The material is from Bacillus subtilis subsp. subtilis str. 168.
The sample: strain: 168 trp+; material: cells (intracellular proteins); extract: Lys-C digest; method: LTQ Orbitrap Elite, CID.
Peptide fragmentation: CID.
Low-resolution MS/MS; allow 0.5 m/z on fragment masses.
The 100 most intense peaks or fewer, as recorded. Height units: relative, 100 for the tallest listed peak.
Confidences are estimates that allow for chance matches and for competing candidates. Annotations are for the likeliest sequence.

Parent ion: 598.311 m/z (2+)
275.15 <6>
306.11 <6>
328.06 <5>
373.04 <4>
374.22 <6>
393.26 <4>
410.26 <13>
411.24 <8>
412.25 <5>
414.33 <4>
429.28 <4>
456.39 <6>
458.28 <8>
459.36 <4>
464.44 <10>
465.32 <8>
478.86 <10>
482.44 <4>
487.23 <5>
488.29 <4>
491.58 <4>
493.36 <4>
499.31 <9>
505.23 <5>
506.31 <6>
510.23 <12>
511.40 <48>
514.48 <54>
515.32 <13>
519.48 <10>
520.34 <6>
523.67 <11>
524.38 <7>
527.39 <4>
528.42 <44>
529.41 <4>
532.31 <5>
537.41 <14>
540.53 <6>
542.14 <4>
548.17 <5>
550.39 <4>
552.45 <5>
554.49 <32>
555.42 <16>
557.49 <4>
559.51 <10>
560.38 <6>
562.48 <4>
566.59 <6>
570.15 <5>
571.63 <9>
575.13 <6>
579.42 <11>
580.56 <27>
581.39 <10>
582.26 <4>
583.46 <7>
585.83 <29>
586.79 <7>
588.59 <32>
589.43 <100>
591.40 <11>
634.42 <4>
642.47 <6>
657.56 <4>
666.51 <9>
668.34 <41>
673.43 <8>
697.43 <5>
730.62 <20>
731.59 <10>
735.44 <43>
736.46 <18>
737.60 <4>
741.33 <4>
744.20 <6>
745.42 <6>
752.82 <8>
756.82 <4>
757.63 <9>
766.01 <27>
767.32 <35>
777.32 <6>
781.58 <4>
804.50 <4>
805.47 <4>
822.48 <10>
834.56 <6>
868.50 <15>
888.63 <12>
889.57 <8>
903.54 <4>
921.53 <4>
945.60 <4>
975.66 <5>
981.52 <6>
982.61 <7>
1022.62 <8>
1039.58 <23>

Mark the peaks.
275.15 y3
328.06 b4
374.22 y4
429.28 b5
510.23 b6-H2O
528.42 b6
529.41 b6 isotope
537.41 y5
589.43 precursor-H2O^2+
668.34 y6
767.32 y7
804.50 b8-H2O
822.48 b8
868.50 y8
903.54 b9-H2O
921.53 b9
982.61 y9
1022.62 y10-NH3
1039.58 y10

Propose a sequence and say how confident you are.
GVGNTVMYVGAK
Match confidence: very strong